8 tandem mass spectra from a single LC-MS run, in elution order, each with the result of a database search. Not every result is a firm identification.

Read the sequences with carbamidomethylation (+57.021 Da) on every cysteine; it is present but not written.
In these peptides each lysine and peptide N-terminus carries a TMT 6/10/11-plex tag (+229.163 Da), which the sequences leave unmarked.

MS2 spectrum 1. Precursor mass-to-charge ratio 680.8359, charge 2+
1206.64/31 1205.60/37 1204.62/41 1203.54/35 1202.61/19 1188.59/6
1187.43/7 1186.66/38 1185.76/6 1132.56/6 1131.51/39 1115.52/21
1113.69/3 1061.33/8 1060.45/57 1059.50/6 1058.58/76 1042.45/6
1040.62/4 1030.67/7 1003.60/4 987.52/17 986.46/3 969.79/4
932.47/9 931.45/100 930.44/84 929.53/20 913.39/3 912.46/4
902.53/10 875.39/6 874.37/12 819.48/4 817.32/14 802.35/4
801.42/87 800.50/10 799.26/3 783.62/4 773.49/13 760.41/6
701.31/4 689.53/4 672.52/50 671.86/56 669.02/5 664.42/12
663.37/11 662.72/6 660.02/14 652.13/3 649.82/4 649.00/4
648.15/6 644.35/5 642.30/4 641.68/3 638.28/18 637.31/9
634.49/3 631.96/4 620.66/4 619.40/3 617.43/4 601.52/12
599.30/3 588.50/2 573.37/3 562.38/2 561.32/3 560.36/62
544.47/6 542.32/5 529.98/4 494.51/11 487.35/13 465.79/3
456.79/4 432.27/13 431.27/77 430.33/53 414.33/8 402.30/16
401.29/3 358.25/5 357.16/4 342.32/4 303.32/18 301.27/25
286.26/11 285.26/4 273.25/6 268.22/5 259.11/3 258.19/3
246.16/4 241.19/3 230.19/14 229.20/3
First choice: AEGGGAEEGAGAR - 99%
Peak labels:
- y2-NH3, 229.20
- y2, 246.16
- a1, 273.25
- y3-H2O, 285.26
- y3-NH3, 286.26
- b1, 301.27
- y3, 303.32
- a2, 402.30
- y5-NH3, 414.33
- b2, 430.33
- y5, 431.27
- y5 13C, 432.27
- b3, 487.35
- y6-H2O, 542.32
- b4, 544.47
- y6, 560.36
- y6 13C, 561.32
- a5, 573.37
- b5, 601.52
- prec-H2O^2, 671.86
- y8, 760.41
- a7, 773.49
- b7, 801.42
- b7 13C, 802.35
- y9, 817.32
- y10, 874.37
- y10 13C, 875.39
- a8, 902.53
- b8-H2O, 912.46
- b8, 930.44
- y11, 931.45
- y11 13C, 932.47
- b9, 987.52
- b10-H2O, 1040.62
- y12-H2O, 1042.45
- b10, 1058.58
- b10 13C, 1059.50
- y12, 1060.45
- y12 13C, 1061.33
- b11, 1115.52
- b12, 1186.66

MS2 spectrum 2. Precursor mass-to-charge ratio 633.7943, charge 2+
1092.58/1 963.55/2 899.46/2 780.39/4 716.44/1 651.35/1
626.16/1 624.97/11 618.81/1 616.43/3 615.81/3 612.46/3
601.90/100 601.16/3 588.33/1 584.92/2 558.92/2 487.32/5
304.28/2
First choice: AADEAM[Oxidation]EER - 90%
Peak labels:
- y2, 304.28
- b3, 487.32
- b4, 616.43
- prec-H2O^2, 624.97
- y5, 651.35
- y6, 780.39
- b7, 963.55
- b8, 1092.58

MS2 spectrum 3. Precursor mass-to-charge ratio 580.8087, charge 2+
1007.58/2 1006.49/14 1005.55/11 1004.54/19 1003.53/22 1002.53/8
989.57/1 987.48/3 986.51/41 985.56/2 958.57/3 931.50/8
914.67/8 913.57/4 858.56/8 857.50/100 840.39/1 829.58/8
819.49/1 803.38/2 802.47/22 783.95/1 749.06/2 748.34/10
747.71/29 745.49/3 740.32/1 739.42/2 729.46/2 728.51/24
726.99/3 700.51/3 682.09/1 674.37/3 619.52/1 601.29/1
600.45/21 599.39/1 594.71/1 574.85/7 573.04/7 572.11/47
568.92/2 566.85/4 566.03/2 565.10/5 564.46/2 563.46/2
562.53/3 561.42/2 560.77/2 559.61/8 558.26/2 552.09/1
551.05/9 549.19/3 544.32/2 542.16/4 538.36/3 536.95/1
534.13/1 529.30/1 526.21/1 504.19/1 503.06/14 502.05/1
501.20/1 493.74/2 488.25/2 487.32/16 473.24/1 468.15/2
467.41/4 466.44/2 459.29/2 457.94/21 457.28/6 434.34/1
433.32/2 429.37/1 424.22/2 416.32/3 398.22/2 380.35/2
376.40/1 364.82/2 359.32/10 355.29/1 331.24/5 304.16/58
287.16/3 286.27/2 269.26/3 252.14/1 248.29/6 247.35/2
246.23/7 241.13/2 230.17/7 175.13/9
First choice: EGALQEER - 99%
Peak labels:
- y1, 175.13
- y2-H2O, 286.27
- y2-NH3, 287.16
- y2, 304.16
- a1, 331.24
- b1, 359.32
- b2-H2O, 398.22
- b2, 416.32
- a3, 459.29
- b3, 487.32
- b3 13C, 488.25
- y4, 561.42
- prec-H2O^2, 572.11
- b4, 600.45
- b4 13C, 601.29
- y5, 674.37
- a5, 700.51
- b5, 728.51
- b5 13C, 729.46
- y6, 745.49
- y7, 802.47
- y7 13C, 803.38
- b6, 857.50
- b6 13C, 858.56
- a7, 958.57
- b7, 986.51
- b7 13C, 987.48

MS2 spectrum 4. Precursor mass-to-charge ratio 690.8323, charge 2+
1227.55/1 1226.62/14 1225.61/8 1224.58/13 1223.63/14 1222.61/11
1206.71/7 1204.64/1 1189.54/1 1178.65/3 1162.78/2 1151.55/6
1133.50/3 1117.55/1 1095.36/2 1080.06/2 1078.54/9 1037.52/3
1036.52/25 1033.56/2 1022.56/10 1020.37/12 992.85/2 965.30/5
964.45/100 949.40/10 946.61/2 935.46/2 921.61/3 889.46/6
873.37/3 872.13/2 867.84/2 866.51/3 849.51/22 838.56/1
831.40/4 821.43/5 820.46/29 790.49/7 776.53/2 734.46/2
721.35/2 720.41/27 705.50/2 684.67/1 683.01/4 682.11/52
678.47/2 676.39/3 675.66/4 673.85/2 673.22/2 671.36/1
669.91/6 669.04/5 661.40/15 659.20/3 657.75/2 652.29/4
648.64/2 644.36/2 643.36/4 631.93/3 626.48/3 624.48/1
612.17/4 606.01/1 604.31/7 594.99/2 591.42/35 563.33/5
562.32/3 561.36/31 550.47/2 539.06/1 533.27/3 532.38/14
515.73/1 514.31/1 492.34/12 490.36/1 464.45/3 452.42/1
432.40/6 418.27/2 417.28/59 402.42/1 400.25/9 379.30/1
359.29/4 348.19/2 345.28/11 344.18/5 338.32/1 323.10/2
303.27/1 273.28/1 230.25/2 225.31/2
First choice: DFVEEDNQR - 99%
Peak labels:
- y2, 303.27
- b1, 345.28
- y3-NH3, 400.25
- y3, 417.28
- y3 13C, 418.27
- a2, 464.45
- b2, 492.34
- y4, 532.38
- y4 13C, 533.27
- a3, 563.33
- b3, 591.42
- y5-H2O, 643.36
- y5, 661.40
- prec-H2O^2, 682.11
- b4, 720.41
- b4 13C, 721.35
- y6, 790.49
- b5-H2O, 831.40
- b5, 849.51
- y7, 889.46
- b6-H2O, 946.61
- b6, 964.45
- b6 13C, 965.30
- y8, 1036.52
- y8 13C, 1037.52
- b7, 1078.54
- a8, 1178.65
- b8, 1206.71

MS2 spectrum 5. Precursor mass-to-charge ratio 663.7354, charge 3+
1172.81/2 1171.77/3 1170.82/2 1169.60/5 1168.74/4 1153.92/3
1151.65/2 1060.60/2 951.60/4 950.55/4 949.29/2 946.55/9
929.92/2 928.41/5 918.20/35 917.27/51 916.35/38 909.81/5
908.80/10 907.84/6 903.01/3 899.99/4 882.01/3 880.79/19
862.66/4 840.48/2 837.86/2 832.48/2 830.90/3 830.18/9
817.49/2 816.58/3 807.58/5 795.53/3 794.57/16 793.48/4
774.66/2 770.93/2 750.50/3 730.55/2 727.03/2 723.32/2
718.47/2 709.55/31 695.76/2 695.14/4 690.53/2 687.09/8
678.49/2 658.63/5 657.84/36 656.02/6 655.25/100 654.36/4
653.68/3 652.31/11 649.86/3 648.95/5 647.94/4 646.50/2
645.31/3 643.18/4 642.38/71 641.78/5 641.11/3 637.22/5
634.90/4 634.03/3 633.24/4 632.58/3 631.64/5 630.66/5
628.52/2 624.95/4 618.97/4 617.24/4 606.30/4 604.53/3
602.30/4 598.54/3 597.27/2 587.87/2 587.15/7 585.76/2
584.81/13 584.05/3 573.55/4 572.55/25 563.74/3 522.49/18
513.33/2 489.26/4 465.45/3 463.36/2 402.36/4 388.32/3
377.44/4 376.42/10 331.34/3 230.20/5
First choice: TASQLSENKPVK - 99%
Peak labels:
- b1, 331.34
- y1, 376.42
- b2, 402.36
- b3, 489.26
- y3, 572.55
- y3 13C, 573.55
- prec-H2O^3, 657.84
- b9^2, 709.55
- b5, 730.55
- y10^2, 794.57
- y11^2, 830.18
- b7, 946.55
- b8, 1060.60

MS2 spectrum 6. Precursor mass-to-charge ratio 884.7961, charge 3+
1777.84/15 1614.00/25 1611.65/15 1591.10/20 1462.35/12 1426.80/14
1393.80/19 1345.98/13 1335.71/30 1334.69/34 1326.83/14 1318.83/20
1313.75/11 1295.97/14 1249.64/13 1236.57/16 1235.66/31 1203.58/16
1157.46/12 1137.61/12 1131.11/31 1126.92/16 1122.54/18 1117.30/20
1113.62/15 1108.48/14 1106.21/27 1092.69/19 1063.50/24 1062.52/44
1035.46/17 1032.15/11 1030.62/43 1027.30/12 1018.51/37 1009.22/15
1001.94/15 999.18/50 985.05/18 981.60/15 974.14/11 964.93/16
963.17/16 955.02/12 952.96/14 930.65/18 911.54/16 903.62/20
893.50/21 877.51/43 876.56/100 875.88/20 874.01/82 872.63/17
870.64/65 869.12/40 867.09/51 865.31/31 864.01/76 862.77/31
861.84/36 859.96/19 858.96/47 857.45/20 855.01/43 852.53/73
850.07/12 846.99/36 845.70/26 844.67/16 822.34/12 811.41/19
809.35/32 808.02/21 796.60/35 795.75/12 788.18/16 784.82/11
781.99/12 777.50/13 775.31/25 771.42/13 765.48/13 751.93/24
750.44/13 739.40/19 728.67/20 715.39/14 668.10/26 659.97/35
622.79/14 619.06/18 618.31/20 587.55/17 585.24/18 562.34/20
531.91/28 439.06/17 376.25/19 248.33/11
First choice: ITFTDEGELVQQWPQM[Oxidation]QK - 90%
Peak labels:
- y1, 376.25
- y6^2, 531.91
- b9^2, 618.31
- y8^2, 659.97
- b10^2, 668.10
- y12^2, 858.96
- y5, 876.56
- y5 13C, 877.51
- b15^2, 1001.94
- y6, 1062.52
- y6 13C, 1063.50
- b8, 1122.54
- b9, 1235.66
- b9 13C, 1236.57
- y8, 1318.83
- b10, 1334.69
- b10 13C, 1335.71

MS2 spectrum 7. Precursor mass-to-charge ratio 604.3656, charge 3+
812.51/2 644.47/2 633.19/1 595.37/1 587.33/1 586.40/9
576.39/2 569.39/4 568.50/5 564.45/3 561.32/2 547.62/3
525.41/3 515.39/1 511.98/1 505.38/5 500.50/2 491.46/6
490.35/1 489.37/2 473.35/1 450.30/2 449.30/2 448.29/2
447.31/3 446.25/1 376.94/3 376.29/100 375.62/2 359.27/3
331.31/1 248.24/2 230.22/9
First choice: VPCILPIIENGK - 45%
Peak labels:
- y1-NH3, 359.27
- y1, 376.29
- y7-H2O^2, 491.46
- b3, 586.40
- b3 13C, 587.33
- b5, 812.51

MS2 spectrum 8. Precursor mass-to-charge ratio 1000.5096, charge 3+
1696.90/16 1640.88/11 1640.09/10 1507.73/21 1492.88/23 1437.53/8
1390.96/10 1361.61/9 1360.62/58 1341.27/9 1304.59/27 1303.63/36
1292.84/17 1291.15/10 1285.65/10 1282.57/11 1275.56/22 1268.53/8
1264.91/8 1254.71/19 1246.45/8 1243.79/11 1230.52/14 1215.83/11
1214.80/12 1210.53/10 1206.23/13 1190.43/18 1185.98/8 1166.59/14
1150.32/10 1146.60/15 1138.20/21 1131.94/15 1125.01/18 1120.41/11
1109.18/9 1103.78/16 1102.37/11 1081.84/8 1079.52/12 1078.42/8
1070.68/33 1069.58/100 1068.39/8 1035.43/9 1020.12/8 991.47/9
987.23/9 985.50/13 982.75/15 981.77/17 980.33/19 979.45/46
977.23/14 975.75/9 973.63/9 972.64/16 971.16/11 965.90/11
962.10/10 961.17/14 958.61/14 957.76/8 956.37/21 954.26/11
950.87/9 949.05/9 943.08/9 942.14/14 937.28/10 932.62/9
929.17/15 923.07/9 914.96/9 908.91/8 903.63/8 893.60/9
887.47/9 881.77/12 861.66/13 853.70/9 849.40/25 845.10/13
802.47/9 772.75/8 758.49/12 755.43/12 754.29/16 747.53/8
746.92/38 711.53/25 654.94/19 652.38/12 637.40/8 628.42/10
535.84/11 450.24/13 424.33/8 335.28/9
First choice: MPGTDAPGIPAALAFGPQVSDTLLDCR - 99%
Peak labels:
- y2, 335.28
- y3, 450.24
- y11^2, 652.38
- b13^2, 711.53
- b14^2, 746.92
- y13^2, 754.29
- b6, 802.47
- y18^2, 965.90
- y8, 979.45
- y8 13C, 980.33
- b9, 1069.58
- b9 13C, 1070.68
- y9, 1078.42
- b10, 1166.59
- y11-H2O, 1285.65
- y11, 1303.63
- y11 13C, 1304.59
- y12, 1360.62
- y12 13C, 1361.61
- b14, 1492.88
- y13, 1507.73
- b16, 1696.90

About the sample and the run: The origin of the sample is Homo sapiens. Cleaved with trypsin. Instrument = Orbitrap Fusion Lumos; fragmentation = CID. MS2 resolution: low (0.5 m/z tolerance).